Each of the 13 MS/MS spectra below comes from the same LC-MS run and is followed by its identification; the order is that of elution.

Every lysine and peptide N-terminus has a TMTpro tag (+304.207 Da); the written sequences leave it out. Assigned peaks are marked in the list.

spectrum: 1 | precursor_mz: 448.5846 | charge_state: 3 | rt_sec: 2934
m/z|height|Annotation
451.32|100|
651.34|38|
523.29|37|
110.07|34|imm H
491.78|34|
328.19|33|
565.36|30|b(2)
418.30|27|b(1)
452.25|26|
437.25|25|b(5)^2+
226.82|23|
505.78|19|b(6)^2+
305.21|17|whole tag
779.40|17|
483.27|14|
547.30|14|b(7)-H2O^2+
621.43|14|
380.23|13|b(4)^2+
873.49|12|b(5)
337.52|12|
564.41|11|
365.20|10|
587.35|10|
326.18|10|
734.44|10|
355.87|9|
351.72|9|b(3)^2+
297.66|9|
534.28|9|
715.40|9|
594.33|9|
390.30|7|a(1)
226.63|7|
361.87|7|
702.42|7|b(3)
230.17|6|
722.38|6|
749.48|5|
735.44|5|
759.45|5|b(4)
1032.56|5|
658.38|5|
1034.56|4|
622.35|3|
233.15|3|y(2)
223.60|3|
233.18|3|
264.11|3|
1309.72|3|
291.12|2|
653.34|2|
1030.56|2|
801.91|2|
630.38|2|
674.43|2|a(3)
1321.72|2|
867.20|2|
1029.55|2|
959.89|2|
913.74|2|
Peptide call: LFHGNHTIT [99%]
Calculated monoisotopic mass: 1342.7318 Da
Error: +0.1 ppm
Cleavages seen: 7 of 8
Species: Bdellovibrio bacteriovorus
Observed mass: 1342.732 Da
Likely interfering peptide: M(ox)AAGAGIK (3+), giving 451.32 (y(1)), 523.29 (b(2)), 564.41 (y(2)), 621.43 (y(3)), 651.34 (b(4)), 722.38 (b(5)), 749.48 (y(5)), 779.40 (b(6))

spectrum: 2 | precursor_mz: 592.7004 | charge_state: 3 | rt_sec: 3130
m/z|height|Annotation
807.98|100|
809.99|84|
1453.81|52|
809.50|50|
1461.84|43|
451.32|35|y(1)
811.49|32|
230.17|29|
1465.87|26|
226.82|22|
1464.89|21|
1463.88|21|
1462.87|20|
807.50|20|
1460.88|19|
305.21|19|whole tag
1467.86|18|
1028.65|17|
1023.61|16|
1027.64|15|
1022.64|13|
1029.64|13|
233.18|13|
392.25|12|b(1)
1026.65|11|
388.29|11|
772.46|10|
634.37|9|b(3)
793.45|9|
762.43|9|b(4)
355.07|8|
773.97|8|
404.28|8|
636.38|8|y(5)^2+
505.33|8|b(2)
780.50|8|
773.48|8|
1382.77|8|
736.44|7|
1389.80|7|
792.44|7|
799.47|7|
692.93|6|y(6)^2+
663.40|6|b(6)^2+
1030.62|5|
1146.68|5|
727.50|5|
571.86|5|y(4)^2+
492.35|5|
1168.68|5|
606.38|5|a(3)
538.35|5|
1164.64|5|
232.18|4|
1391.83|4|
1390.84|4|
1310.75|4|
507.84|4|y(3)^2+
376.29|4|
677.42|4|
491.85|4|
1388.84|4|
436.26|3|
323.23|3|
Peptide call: SLEQMKK [90%]
Calculated monoisotopic mass: 1775.0797 Da
Error: -0.2 ppm
Cleavages seen: 5 of 6
Species: Bdellovibrio bacteriovorus
Observed mass: 1775.079 Da

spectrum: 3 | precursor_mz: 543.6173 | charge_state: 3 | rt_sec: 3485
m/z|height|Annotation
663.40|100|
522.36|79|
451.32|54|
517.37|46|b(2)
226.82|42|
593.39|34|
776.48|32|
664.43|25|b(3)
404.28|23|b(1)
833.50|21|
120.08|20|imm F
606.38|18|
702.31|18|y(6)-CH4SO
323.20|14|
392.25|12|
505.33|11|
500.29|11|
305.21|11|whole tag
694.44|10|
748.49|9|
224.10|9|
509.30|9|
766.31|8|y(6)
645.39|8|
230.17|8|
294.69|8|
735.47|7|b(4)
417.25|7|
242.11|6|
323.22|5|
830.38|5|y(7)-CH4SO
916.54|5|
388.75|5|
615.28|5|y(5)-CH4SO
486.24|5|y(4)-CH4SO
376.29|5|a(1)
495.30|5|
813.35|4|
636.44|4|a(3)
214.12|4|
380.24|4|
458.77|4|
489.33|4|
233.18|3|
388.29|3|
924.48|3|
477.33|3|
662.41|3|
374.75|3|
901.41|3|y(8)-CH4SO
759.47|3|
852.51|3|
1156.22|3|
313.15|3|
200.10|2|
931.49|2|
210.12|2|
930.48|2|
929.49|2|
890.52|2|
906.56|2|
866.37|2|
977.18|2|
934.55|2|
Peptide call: VLFAQSEM(ox)NNR [95%]
Calculated monoisotopic mass: 1627.8313 Da
Error: -0.7 ppm
Cleavages seen: 5 of 10
Species: Bdellovibrio bacteriovorus
Observed mass: 1627.830 Da
Likely interfering peptide: SLTGIGTTAAK (3+), giving 451.32 (y(1)), 505.33 (b(2)), 522.36 (y(2)), 593.39 (y(3)), 606.38 (b(3)), 663.40 (b(4)), 694.44 (y(4)), 776.48 (b(5)), 833.50 (b(6)), 852.51 (y(6)), 934.55 (b(7))

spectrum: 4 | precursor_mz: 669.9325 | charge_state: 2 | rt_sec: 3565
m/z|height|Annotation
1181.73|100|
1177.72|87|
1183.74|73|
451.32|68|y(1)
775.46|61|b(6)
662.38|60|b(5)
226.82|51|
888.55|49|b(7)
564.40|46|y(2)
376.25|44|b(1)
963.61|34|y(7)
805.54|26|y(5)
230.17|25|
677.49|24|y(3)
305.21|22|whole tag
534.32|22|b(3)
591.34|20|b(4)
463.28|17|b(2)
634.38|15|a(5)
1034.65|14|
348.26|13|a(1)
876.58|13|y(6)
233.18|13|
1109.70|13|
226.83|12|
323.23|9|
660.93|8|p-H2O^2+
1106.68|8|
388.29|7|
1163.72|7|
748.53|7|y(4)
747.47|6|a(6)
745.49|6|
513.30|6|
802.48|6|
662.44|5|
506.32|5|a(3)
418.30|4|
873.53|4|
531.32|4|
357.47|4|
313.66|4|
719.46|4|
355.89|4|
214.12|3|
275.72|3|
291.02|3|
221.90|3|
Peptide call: ASAGALLK [99%]
Calculated monoisotopic mass: 1337.8528 Da
Error: -1.7 ppm
Cleavages seen: 7 of 7
Species: Bdellovibrio bacteriovorus
Observed mass: 1337.850 Da

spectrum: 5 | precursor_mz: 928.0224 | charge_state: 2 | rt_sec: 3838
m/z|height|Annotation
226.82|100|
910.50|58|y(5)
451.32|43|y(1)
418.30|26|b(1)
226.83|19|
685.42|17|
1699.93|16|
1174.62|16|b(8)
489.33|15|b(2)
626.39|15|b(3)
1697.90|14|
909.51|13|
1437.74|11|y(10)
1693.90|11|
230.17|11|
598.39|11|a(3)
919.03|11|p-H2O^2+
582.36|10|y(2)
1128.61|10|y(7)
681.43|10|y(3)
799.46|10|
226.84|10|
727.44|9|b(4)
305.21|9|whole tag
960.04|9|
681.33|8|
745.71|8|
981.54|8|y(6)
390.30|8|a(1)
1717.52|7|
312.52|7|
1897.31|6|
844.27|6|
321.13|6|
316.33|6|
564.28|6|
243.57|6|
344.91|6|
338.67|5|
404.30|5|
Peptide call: IAHTFANDVMK [99%]
Calculated monoisotopic mass: 1854.0319 Da
Error: -0.9 ppm
Cleavages seen: 9 of 10
Species: Bdellovibrio bacteriovorus
Observed mass: 1854.030 Da

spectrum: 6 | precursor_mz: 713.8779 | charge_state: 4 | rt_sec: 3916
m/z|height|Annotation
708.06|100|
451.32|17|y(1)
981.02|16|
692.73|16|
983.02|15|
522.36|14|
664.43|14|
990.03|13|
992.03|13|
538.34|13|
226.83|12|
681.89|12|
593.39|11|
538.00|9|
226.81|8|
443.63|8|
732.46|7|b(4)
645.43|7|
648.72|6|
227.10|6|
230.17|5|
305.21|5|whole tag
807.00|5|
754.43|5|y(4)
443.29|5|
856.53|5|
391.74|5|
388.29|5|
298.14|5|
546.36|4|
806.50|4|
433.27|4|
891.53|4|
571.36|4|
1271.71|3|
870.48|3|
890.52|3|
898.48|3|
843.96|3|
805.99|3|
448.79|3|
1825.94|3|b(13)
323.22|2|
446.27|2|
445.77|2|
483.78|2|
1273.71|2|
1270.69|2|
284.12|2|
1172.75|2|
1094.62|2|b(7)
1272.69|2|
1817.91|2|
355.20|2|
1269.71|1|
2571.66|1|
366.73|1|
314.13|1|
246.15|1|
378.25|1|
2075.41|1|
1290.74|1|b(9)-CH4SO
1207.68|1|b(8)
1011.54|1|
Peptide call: NTLVYAQLM(ox)QTQNSSVDSTK [90%]
Calculated monoisotopic mass: 2851.4883 Da
Error: -2.0 ppm
Cleavages seen: 6 of 19
Species: Bdellovibrio bacteriovorus
Observed mass: 2851.482 Da

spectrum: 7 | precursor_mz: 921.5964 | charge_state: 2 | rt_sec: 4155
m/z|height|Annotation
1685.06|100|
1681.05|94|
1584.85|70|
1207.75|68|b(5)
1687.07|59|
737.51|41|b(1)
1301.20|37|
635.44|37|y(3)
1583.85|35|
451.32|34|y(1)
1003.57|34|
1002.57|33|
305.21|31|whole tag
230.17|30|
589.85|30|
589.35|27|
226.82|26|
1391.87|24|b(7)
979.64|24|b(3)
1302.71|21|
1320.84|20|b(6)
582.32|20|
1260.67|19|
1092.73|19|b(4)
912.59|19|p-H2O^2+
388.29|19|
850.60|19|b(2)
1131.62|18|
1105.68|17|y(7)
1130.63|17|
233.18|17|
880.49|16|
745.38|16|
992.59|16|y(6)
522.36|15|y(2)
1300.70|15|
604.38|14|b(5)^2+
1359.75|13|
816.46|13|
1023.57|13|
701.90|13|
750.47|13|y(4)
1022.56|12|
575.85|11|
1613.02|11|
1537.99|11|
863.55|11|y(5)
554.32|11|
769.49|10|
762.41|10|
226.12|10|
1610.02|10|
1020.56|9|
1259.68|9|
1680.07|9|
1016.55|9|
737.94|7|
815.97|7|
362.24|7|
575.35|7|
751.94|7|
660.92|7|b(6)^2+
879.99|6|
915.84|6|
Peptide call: KIELDLAK [99%]
Calculated monoisotopic mass: 1841.1808 Da
Error: -1.4 ppm
Cleavages seen: 7 of 7
Species: Bdellovibrio bacteriovorus
Observed mass: 1841.178 Da
Likely interfering peptide: GGYYKPQVEQPQYNLLVR (3+), giving 582.32 (b(3)), 745.38 (b(4)), 1002.57 (y(8)), 1130.63 (y(9)), 1259.68 (y(10)), 1583.85 (y(13))

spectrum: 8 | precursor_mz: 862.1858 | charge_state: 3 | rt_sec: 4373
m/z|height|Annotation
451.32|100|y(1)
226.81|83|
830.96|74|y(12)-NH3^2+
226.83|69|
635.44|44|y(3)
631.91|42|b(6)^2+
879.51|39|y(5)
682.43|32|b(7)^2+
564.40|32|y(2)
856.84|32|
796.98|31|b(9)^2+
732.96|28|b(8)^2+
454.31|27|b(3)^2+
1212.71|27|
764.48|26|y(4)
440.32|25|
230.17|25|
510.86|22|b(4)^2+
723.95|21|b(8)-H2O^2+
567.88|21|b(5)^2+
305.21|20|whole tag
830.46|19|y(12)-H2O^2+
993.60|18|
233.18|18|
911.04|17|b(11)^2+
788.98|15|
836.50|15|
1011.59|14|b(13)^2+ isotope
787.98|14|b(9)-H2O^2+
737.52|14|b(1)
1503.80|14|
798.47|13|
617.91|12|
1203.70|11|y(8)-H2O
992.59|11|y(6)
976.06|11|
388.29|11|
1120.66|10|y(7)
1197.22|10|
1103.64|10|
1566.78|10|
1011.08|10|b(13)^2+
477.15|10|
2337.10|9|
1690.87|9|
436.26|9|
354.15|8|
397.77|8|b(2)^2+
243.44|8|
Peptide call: KGILNQTTQLDEALK [99%]
Calculated monoisotopic mass: 2583.5417 Da
Error: -2.4 ppm
Cleavages seen: 14 of 14
Species: Bdellovibrio bacteriovorus
Observed mass: 2583.536 Da

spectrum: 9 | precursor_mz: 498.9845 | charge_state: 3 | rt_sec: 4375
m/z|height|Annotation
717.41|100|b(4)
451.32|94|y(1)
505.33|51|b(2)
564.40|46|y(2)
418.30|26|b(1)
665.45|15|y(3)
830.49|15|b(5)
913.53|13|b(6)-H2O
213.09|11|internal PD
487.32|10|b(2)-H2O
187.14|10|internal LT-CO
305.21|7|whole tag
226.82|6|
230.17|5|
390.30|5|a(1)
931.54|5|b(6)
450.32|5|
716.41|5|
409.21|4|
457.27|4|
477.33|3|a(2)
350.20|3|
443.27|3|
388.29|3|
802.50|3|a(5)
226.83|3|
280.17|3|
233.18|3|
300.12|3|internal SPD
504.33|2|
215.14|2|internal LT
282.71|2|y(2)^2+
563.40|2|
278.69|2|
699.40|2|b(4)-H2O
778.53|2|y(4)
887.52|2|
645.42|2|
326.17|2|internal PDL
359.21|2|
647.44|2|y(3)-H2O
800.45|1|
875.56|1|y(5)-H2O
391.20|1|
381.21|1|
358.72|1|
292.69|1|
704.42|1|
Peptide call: LSPDLTLK [99%]
Calculated monoisotopic mass: 1493.9314 Da
Error: +0.2 ppm
Cleavages seen: 6 of 7
Species: Bdellovibrio bacteriovorus
Observed mass: 1493.932 Da

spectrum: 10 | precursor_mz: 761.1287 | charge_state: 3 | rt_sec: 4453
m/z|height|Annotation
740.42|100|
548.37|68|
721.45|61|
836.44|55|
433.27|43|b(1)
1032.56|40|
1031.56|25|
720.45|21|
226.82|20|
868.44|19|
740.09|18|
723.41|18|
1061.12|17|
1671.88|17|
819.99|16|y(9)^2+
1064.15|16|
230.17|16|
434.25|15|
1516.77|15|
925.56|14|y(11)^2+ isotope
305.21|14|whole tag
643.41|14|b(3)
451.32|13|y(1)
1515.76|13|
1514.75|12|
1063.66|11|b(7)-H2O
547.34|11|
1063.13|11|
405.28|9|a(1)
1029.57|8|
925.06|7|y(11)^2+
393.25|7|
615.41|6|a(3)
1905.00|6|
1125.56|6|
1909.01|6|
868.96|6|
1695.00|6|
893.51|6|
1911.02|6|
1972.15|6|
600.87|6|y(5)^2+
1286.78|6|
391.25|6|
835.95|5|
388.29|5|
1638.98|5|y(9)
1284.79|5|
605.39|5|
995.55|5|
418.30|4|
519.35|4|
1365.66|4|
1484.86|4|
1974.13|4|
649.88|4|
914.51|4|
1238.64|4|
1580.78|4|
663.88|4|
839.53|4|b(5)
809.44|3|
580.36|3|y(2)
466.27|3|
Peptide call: QPLPVLEGMKEK [99%]
Calculated monoisotopic mass: 2280.3697 Da
Error: -2.4 ppm
Cleavages seen: 6 of 11
Species: Bdellovibrio bacteriovorus
Observed mass: 2280.364 Da

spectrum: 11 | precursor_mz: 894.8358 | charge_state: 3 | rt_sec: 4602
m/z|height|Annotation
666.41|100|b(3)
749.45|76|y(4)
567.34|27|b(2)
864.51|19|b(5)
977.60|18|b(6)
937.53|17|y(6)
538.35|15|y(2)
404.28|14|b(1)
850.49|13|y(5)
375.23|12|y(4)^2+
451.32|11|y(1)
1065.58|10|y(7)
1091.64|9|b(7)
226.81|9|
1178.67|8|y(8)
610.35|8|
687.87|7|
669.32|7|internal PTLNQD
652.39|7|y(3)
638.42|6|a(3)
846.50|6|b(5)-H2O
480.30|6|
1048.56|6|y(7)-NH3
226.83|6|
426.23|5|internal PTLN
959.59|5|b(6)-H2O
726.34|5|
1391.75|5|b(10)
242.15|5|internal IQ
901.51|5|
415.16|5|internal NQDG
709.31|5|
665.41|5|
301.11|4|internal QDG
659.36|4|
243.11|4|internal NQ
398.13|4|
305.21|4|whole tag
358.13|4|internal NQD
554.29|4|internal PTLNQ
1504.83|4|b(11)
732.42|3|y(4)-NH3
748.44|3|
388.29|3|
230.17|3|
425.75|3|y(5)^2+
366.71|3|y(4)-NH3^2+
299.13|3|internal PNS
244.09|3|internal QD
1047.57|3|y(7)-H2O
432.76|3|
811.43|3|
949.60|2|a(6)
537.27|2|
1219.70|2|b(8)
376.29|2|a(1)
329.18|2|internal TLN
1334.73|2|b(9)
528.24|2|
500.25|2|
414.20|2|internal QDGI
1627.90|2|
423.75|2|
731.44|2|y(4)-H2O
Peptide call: VYVPTLNQDGIIQSTPNSK [99%]
Calculated monoisotopic mass: 2681.4885 Da
Error: -1.1 ppm
Cleavages seen: 17 of 18
Species: Bdellovibrio bacteriovorus
Observed mass: 2681.486 Da

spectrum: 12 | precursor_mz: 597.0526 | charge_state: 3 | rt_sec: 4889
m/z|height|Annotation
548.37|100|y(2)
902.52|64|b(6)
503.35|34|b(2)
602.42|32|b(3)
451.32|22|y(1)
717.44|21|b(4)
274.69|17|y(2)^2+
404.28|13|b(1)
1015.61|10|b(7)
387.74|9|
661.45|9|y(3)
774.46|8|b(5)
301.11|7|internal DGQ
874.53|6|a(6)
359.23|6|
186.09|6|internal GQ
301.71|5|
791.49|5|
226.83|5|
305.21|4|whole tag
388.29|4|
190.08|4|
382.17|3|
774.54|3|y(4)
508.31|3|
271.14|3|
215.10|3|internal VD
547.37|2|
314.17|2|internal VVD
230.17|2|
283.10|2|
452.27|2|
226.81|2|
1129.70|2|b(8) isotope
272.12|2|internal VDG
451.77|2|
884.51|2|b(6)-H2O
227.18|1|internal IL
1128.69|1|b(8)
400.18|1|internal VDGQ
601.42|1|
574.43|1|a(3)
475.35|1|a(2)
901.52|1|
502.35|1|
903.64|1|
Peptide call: VVVDGQILLPK [99%]
Calculated monoisotopic mass: 1788.1370 Da
Error: -0.6 ppm
Cleavages seen: 10 of 10
Species: Bdellovibrio bacteriovorus
Observed mass: 1788.136 Da

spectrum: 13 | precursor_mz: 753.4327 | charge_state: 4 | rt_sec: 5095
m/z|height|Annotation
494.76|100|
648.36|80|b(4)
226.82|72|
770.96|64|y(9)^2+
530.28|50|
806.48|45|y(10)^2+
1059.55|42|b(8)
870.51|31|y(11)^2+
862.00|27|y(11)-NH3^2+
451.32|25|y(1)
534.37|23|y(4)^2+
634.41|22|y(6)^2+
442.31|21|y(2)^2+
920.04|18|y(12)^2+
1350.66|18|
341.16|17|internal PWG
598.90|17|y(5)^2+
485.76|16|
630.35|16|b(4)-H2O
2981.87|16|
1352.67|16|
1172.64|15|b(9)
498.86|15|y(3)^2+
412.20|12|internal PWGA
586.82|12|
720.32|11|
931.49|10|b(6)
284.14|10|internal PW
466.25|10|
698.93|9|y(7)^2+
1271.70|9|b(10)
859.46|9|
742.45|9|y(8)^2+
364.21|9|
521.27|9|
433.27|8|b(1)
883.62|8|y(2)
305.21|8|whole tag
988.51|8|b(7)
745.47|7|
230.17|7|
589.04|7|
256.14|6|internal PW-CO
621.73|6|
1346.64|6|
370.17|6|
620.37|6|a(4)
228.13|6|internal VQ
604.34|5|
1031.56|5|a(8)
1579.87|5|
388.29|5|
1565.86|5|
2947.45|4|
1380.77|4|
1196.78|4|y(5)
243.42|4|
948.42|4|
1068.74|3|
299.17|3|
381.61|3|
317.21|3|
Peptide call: QGGTPWGALVQAGSEAEALKK [99%]
Calculated monoisotopic mass: 3009.7069 Da
Error: -1.7 ppm
Cleavages seen: 17 of 20
Species: Bdellovibrio bacteriovorus
Observed mass: 3009.702 Da

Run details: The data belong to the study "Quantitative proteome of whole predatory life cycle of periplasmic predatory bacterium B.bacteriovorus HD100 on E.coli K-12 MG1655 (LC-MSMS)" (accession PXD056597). The sample was obtained from Bdellovibrio bacteriovorus HD100. Sample details: strain: HD100 and K-12 MG1655; material: cell pellet; genotype: wild type; medium: Ca/HEPES buffer. enzyme=trypsin. Analysis was carried out on Orbitrap Fusion Lumos.